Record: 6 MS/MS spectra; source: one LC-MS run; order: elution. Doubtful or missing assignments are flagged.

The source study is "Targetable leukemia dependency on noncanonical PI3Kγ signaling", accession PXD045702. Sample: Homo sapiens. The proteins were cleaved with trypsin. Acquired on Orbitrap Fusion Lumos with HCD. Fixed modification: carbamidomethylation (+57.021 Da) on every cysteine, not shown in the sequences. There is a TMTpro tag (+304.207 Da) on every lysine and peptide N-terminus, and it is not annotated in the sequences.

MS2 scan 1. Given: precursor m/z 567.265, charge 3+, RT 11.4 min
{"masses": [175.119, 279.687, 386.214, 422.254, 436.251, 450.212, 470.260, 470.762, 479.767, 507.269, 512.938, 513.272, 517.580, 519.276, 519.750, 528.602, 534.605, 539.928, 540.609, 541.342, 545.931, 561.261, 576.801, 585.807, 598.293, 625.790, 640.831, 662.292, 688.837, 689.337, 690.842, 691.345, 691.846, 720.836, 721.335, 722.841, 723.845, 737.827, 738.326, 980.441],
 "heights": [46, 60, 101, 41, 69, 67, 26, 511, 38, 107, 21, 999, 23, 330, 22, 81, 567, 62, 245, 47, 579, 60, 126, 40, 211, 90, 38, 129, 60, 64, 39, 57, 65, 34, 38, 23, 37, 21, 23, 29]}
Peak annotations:
parent-64^3 545.931
parent-98^3 534.605
b6-98^2 470.762
y5-64 598.293
y5 662.292
b8-98^2 576.801
y3-64 386.214
b8^2 625.790
b5^2 436.251
y3 450.212
b2^2 279.687
parent-18^3 561.261
b2-17 541.342
y1 175.119
b9-98^2 640.831
b6^2 519.750
Assignment: PRPSES[Phospho]PDQM[Oxidation]R
Match probability: 99%
Mods: phosphorylation on S6 and oxidation on M10 | Share of listed intensity explained: 52% | Peptide ends: one end was not made by the enzyme

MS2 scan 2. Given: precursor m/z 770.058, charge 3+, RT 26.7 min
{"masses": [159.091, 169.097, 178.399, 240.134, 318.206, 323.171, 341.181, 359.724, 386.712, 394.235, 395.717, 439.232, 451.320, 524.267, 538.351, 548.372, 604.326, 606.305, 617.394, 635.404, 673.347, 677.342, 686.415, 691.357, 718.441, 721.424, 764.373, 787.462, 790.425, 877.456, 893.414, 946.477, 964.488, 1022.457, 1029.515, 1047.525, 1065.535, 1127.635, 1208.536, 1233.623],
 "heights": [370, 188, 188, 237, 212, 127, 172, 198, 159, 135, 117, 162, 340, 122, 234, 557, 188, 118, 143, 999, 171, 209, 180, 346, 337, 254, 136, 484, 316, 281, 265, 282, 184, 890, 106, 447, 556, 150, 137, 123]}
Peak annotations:
y3 635.404
b8 1065.535
b8-18 1047.525
b4 691.357
y1 451.320
y4-98 718.441
b5 790.425
b7-18 946.477
b6 877.456
internal PAA 240.134
y2 538.351
y3^2 318.206
y4-98^2 359.724
internal PA 169.097
b3 604.326
b7 964.488
internal TPAA 341.181
b4-18 673.347
y3-18 617.394
parent-17^3 764.373
b10 1233.623
Assignment: PSDSVSSTPAATST[Phospho]PSK
Match probability: 90%
Lower-ranked matches: PSDSVSSTPAATS[Phospho]TPSK [5%]
Same sequence; the site is what is uncertain.
Mods: phosphorylation on T14 | Share of listed intensity explained: 56%

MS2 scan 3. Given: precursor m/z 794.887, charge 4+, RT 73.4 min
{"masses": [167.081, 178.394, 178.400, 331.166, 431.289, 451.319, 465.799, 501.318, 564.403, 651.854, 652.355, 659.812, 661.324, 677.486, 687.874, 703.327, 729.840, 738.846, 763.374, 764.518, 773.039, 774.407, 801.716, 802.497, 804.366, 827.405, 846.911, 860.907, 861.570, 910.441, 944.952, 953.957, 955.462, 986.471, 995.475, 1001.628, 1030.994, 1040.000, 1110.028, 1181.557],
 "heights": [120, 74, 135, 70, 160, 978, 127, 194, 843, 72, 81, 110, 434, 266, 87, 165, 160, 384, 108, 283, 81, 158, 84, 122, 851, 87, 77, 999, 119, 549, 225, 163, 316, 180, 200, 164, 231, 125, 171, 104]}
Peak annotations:
y15^2 804.366
y6 661.324
y7 774.407
b5-98 802.497
y6^2 331.166
Assignment: ITTLS[Phospho]PMGSGAAPSEESSSQVLPSSSQR at M+1
Match probability: 40%
Lower-ranked matches: IT[Phospho]TLSPMGSGAAPSEESSSQVLPSSSQR at M+1 [10%]; ITT[Phospho]LSPMGSGAAPSEESSSQVLPSSSQR at M+1 [5%]; none of these [45%]
Same sequence; the site is what is uncertain.

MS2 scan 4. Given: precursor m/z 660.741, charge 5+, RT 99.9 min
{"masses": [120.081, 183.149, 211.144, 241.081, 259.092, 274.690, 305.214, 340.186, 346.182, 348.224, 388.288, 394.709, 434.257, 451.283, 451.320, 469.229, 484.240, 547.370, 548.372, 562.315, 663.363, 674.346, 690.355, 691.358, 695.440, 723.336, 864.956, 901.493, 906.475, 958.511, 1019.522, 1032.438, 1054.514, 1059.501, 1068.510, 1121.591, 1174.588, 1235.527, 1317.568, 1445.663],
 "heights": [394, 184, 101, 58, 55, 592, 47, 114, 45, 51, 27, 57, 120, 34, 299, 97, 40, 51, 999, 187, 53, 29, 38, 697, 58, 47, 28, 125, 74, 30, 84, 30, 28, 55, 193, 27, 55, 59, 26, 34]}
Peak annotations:
y2 548.372
b3 691.358
y2^2 274.690
F immonium 120.081
y1 451.320
b16^2 1068.510
b2 562.315
internal PI-28 183.149
b5 901.493
b1 434.257
internal EPI 340.186
internal PI 211.144
internal EPLE 469.229
b16-98^2 1019.522
b14-98^2 906.475
internal EE-18 241.081
y3 695.440
b16-18^2 1059.501
b8 1174.588
internal EE 259.092
a3 663.363
y3^2 348.224
tag ion 305.214
internal PIGTD 484.240
b6 958.511
b13^2 864.956
Assignment: EQEPIGTDLDAVRT[Phospho]PEPLEEFPK at M+1
Match probability: 99%
Mods: phosphorylation on T14 | Share of listed intensity explained: 90%

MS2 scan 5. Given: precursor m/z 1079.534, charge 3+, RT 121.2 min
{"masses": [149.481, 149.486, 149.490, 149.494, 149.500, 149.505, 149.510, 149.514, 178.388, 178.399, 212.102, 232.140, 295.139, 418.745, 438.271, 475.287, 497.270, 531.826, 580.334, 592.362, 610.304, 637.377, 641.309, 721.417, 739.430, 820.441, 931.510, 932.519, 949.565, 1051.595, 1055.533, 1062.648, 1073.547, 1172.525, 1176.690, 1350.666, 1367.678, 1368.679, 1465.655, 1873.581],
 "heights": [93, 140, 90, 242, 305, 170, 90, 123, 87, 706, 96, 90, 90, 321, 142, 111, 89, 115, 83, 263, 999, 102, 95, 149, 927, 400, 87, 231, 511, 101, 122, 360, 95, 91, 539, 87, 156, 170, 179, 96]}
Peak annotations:
y6 610.304
b4 739.430
b8 1176.690
b6 949.565
y8 820.441
b7 1062.648
b3 592.362
y14-98 1465.655
b4-18 721.417
internal PILN 438.271
internal NP 212.102
y11-98 1073.547
y2 232.140
internal PALSQ 497.270
Assignment: SLSFPILNPALSQPS[Phospho]QPSS[Phospho]PLPGSHGR at M+1
Match probability: 65%
Lower-ranked matches: SLSFPILNPALSQPS[Phospho]QPS[Phospho]SPLPGSHGR at M+1 [10%]; SLSFPILNPALS[Phospho]QPSQPSS[Phospho]PLPGSHGR at M+1 [5%]; SLSFPILNPALSQPSQPS[Phospho]S[Phospho]PLPGSHGR at M+1 [5%]
Same sequence; the site is what is uncertain.

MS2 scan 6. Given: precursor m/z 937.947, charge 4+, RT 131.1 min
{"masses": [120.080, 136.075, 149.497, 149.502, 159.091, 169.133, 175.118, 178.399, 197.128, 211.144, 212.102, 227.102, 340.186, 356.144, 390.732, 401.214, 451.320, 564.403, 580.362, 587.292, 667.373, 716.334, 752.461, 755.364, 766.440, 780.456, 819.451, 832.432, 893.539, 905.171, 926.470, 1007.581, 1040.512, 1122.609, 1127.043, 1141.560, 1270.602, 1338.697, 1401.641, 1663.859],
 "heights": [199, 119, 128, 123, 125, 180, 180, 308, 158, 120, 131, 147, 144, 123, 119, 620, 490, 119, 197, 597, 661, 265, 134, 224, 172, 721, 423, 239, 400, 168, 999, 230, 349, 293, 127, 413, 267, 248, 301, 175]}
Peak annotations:
y7 926.470
b4 780.456
b3 667.373
y3 401.214
y4 587.292
y9 1141.560
b5 893.539
y8 1040.512
y11 1401.641
b7 1122.609
y10 1270.602
y5 716.334
b9-98 1338.697
b6 1007.581
F immonium 120.080
y1 175.118
internal PV-28 169.133
b12-98 1663.859
internal PV 197.128
internal EP 227.102
internal PLE 340.186
a4 752.461
internal PN 212.102
W immonium 159.091
internal PL 211.144
Assignment: TFNILNDFS[Phospho]PVEPNSSSLMETNPLEWPER at M+1
Match probability: 95%
Mods: phosphorylation on S9 | Share of listed intensity explained: 72%